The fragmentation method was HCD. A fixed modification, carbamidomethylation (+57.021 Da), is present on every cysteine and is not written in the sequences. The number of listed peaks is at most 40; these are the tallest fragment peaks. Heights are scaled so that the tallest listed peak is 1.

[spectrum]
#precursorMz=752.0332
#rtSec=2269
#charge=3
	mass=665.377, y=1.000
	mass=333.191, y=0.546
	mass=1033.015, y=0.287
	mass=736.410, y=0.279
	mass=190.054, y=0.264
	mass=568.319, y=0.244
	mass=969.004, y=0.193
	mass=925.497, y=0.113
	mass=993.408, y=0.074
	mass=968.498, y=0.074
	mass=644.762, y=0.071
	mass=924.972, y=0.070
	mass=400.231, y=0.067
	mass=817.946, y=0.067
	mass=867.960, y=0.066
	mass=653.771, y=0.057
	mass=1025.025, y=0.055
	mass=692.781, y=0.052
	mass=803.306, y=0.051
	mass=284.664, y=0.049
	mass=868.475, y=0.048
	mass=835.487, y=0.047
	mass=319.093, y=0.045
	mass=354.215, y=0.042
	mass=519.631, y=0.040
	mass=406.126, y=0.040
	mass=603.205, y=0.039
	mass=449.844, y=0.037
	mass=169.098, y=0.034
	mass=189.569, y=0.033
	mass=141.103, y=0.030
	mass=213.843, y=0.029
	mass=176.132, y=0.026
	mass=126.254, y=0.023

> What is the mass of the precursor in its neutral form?
2253.078 Da, found by subtracting 1.00728 from the m/z and multiplying the difference by 3.

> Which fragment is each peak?
- y7, 665.377
- y7++, 333.191
- y20++, 1033.015
- y8, 736.410
- b1, 190.054
- y6, 568.319
- b8, 993.408
- y19++, 968.498
- b11-H2O++, 644.762
- y18++, 924.972
- y4, 400.231
- y17++, 867.960
- b11++, 653.771
- y6++, 284.664
- y9, 835.487
- b2, 319.093
- b3, 406.126
- b5-H2O, 603.205
- int AP, 169.098
- int AP-CO, 141.103

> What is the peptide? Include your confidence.
[Acetyl]-M[Oxidation]ESNTESRPESLVAPPAPAGR - 99%

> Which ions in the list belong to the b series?
b1, b2, b3, b8 and b11.

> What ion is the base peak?
m/z 665.377 is y7: the last 7 residues (PPAPAGR), charge 1+.

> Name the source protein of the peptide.
Photoreceptor-specific nuclear receptor (NR2E3, Q9Y5X4), residues 135 to 155.